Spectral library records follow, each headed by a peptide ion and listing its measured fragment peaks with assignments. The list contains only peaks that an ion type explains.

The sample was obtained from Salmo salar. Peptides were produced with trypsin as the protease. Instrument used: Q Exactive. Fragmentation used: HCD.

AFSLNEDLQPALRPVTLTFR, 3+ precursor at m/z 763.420
101.071/4.2 "imm(Q)"
120.081/81.5 "imm(F)"
158.093/3.3 "y1-NH3"
173.129/37.3 "internal SL-CO"
175.119/15.2 "y1"
183.113/3.2 "internal SL-H2O"
191.118/83.2 "a2"
201.124/17.6 "internal SL"
216.098/3.5 "internal NE-CO"
217.098/4.8 "internal FS-H2O"
219.113/53.5 "b2"
226.083/4.7 "internal NE-H2O"
228.134/5.1 "internal LN"
235.108/8.1 "internal FS"
244.093/9.5 "internal NE"
288.135/44.3 "b3-H2O"
306.145/33.1 "b3"
315.167/4.5 "internal SLN"
359.120/6.9 "internal NED"
401.220/6.4 "b4-H2O"
472.205/5.1 "internal LNED"
516.245/4.3 "b5-NH3"
627.373/6.1 "y11-NH3^2"
635.886/75.4 "y11^2"
690.905/3.1 "y12-H2O^2"
699.916/22.4 "y12^2"
756.457/60.1 "y13^2"
813.971/51.2 "y14^2"
833.485/12.9 "y7"
869.483/9.7 "y15-H2O^2"
878.493/47.8 "y15^2"
926.507/3.2 "y16-H2O^2"
927.000/17.2 "y16-NH3^2"
935.514/100.0 "y16^2"
983.534/3.6 "y17-NH3^2"
992.053/21.3 "y17^2"
1027.057/7.7 "y18-NH3^2"
1035.573/40.6 "y18^2"
1253.734/11.0 "y11-NH3"
P(correct): 99%

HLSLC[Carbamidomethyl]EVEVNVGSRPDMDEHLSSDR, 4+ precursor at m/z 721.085
102.055/14.9 "imm(E)"
110.072/100.0 "imm(H)"
133.043/21.6 "imm(C(cam))"
173.129/25.8 "internal LS-CO"
175.119/38.0 "y1"
183.113/5.9 "internal LS-H2O"
201.123/19.6 "internal LS"
223.155/65.3 "a2"
229.119/7.8 "internal EV"
251.150/79.5 "b2"
262.086/4.6 "internal C[Carbamidomethyl]E-CO"
290.081/15.3 "internal C[Carbamidomethyl]E"
338.181/8.8 "b3"
357.680/11.4 "y6^2"
361.152/6.6 "internal SLC[Carbamidomethyl]"
370.674/5.3 "b6^2"
377.178/5.0 "y3"
389.148/6.1 "internal C[Carbamidomethyl]EV"
413.196/18.2 "y7-H2O^2"
420.210/7.1 "b7^2"
422.200/11.3 "y7^2"
433.250/4.7 "b4-H2O"
451.264/7.6 "b4"
464.209/35.2 "y4"
490.198/4.6 "internal SLC[Carbamidomethyl]E"
577.294/29.0 "y5"
605.607/6.1 "y16^3"
611.294/8.2 "b5"
714.353/4.6 "y6"
716.581/5.4 "parent-H2O^4"
740.338/30.3 "b6"
801.350/31.0 "y14^2"
839.405/15.1 "b7"
843.394/8.5 "y7"
850.888/16.8 "y15^2"
898.895/4.6 "y16-H2O^2"
907.909/30.4 "y16^2"
908.409/41.4 "y16^2 isotope"
957.444/18.9 "y17^2"
968.446/17.6 "b8"
1019.962/6.6 "b18^2"
1021.962/21.5 "y18^2"
1071.491/12.0 "y19^2"
1084.482/10.2 "b19^2"
1136.007/5.7 "y20^2"
1216.030/4.4 "y21^2"
P(correct): 99%

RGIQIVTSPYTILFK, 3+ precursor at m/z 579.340
101.071/6.6 "imm(Q)"
120.081/19.3 "imm(F)"
129.102/17.0 "y1-H2O"
130.086/16.3 "y1-NH3"
136.076/10.1 "imm(Y)"
147.113/21.6 "y1"
161.092/7.5 "internal TS-CO"
171.077/11.0 "internal TS-H2O"
173.129/6.5 "internal VT-CO"
183.113/5.6 "internal VT-H2O"
189.087/4.2 "internal TS"
201.124/13.1 "internal VT"
215.139/5.7 "internal TI"
228.140/23.2 "b4^2"
233.128/11.0 "internal PY-CO"
261.126/12.0 "internal PY"
294.182/14.3 "y2"
327.213/9.4 "b3"
328.223/4.6 "internal TIL"
334.216/4.2 "b6^2"
344.161/14.5 "internal PYT-H2O"
362.172/16.6 "internal PYT"
375.736/7.4 "b7-H2O^2"
384.740/15.2 "b7^2"
407.265/10.3 "y3"
419.250/4.9 "b8-H2O^2"
427.278/7.5 "a4"
432.257/6.8 "y7-H2O^2"
441.262/22.3 "y7^2"
455.272/90.7 "b4"
475.255/8.4 "internal PYTI"
520.348/6.1 "y4"
540.362/58.8 "a5"
568.357/100.0 "b5"
588.339/6.2 "internal PYTIL"
621.397/14.0 "y5"
639.431/18.9 "a6"
667.425/24.5 "b6"
750.460/9.3 "b7-H2O"
768.468/4.9 "b7"
784.456/11.6 "y6"
827.509/5.0 "a8"
837.491/4.2 "b8-H2O"
855.505/6.4 "b8"
881.513/36.9 "y7"
968.538/11.1 "y8"
1069.596/17.9 "y9"
P(correct): 99%

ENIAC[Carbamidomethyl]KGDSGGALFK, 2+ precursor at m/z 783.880
102.055/9.6 "a1"
120.081/50.5 "imm(F)"
129.102/90.3 "y1-H2O"
130.086/31.4 "y1-NH3"
133.042/9.1 "imm(C(cam))"
147.113/67.9 "y1"
200.140/13.3 "internal NI-CO"
226.082/48.5 "b2-H2O"
227.066/7.7 "b2-NH3"
228.134/16.3 "internal NI"
232.076/11.2 "internal AC[Carbamidomethyl]"
242.151/10.0 "internal GAL"
244.092/100.0 "b2"
276.171/11.3 "y2-H2O"
289.130/26.3 "internal C[Carbamidomethyl]K"
294.180/81.5 "y2"
339.166/32.0 "b3-H2O"
357.176/39.2 "b3"
407.265/19.6 "y3"
410.205/14.1 "b4-H2O"
428.215/7.2 "b4"
570.283/13.9 "y11^2"
605.795/19.7 "y12^2"
662.339/11.8 "y13^2"
679.374/27.7 "y7"
719.354/8.2 "y14^2"
774.873/22.0 "parent-H2O^2"
794.395/7.0 "y8"
833.410/8.0 "y9-H2O"
851.421/57.8 "y9"
888.395/9.0 "b8"
979.516/19.4 "y10"
1139.547/19.4 "y11"
1210.574/29.1 "y12"
P(correct): 99%

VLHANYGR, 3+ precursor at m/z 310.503
110.071/73.8 "imm(H)"
112.087/3.5 "imm(R-NH3)"
136.076/32.2 "imm(Y)"
158.092/12.6 "y1-NH3"
175.119/15.4 "y1"
181.108/8.3 "internal HA-CO"
185.164/4.5 "a2"
186.088/4.4 "internal AN"
198.104/2.3 "y3^2"
209.103/20.6 "internal HA"
215.114/7.2 "y2-NH3"
223.155/25.4 "internal LH-CO"
232.140/29.6 "y2"
251.150/62.4 "internal LH"
259.148/8.2 "b5-H2O^2"
322.187/9.1 "internal LHA"
350.219/9.2 "b3"
350.662/19.1 "y6-NH3^2"
359.175/100.0 "y6^2"
378.176/5.3 "y3-NH3"
395.203/15.8 "y3"
407.201/3.3 "y7-NH3^2"
415.716/11.3 "y7^2"
421.256/4.6 "b4"
492.218/5.3 "y4-NH3"
509.245/24.4 "y4"
563.256/20.9 "y5-NH3"
580.283/99.2 "y5"
717.338/5.5 "y6"
P(correct): 99%